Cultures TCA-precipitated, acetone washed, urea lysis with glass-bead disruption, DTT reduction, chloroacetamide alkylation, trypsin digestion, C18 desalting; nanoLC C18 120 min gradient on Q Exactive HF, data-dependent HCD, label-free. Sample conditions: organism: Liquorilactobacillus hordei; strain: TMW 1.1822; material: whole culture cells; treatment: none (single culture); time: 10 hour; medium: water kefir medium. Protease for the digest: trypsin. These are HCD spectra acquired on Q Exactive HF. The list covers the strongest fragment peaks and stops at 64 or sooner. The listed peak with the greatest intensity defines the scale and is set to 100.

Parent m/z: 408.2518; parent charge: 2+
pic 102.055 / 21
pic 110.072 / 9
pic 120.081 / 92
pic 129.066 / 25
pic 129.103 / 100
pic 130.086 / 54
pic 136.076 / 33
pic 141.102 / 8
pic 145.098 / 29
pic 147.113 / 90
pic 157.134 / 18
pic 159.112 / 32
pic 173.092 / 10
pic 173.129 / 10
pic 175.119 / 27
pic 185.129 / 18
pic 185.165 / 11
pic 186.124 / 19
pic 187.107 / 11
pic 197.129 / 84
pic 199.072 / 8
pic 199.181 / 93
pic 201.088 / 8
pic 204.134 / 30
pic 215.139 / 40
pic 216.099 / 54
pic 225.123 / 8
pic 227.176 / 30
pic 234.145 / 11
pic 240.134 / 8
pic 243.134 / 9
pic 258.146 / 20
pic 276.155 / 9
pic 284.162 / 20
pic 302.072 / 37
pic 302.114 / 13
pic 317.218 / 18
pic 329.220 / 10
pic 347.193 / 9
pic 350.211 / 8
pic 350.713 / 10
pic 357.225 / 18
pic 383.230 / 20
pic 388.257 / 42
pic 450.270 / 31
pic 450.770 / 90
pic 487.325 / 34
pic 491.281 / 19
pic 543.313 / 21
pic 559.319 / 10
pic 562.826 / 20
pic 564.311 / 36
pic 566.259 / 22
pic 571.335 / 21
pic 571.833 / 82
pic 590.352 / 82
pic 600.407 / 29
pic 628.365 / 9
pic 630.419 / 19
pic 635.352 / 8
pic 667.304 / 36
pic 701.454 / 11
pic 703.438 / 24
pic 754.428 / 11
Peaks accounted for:
147.113  y1 +K
204.134  y2 +G
317.218  y3 +I
388.257  y4 +A
487.325  y5 +V
600.407  y6 +I
216.099  b2 +TN
129.103  y1-H2O
130.086  y1-NH3
186.124  y2-H2O
187.107  y2-NH3
199.072  b2-NH3
Sequence: TNIVAIGK [0.99]
PTMs: none
Calculated monoisotopic mass: 814.4913 Da
Backbone bonds with an ion: 6 of 7
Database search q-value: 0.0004
Protein: Lipoprotein (BSQ49_03685, A0A3S6QN38)
Position in protein: 106-113
Precursor neutral mass: 814.489 Da
Residues whose order the peaks leave open: T1-N2